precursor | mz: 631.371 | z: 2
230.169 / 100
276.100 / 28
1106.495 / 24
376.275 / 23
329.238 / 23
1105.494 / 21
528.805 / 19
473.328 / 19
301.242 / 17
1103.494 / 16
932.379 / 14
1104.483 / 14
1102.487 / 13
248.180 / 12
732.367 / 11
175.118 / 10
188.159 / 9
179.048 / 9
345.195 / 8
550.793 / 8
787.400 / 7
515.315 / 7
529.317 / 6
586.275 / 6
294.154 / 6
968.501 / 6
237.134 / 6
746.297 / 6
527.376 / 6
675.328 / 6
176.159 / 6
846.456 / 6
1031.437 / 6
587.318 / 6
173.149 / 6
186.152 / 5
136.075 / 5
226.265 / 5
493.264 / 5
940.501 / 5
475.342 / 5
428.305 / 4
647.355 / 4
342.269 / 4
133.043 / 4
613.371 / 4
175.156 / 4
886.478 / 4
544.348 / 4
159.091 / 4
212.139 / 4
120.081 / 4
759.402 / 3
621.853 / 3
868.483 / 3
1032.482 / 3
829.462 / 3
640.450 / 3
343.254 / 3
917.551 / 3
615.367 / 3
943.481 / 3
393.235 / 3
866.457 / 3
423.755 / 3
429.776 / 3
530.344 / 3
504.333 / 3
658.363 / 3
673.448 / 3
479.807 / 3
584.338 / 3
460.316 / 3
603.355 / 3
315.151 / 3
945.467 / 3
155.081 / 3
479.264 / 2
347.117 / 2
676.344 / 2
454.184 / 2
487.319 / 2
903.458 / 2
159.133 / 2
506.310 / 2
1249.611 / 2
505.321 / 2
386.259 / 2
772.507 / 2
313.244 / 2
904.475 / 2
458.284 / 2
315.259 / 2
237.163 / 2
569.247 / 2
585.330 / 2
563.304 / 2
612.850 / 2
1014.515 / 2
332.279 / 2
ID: (+229.16)-DLEAEVK(+229.16)
Match confidence: 0.90
PTMs: a TMT 6/10/11-plex tag on the N-terminus and a TMT 6/10/11-plex tag on K7; Cleavages seen: 6 of 6; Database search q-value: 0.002; Source protein: R3H domain-containing protein 1 (R3HDM1, Q15032); Taxon: Homo sapiens; Residues the ladder does not order: none
Fragment assignments:
- 230.169: tag ion
- 345.195: b_1
- 376.275: y_1
- 458.284: b_2
- 475.342: y_2
- 587.318: b_3
- 658.363: b_4
- 759.402: a_5
- 787.400: b_5
- 886.478: b_6
- 917.551: y_6

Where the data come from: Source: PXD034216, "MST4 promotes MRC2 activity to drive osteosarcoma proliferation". Source organism: Homo sapiens. Sample conditions: strain: SaOS-2; material: osteosarcoma cells; tmt mix: MST4 overexpression and empty vector control, three replicates each. Digestion protease: trypsin. Setup: Orbitrap Fusion, HCD.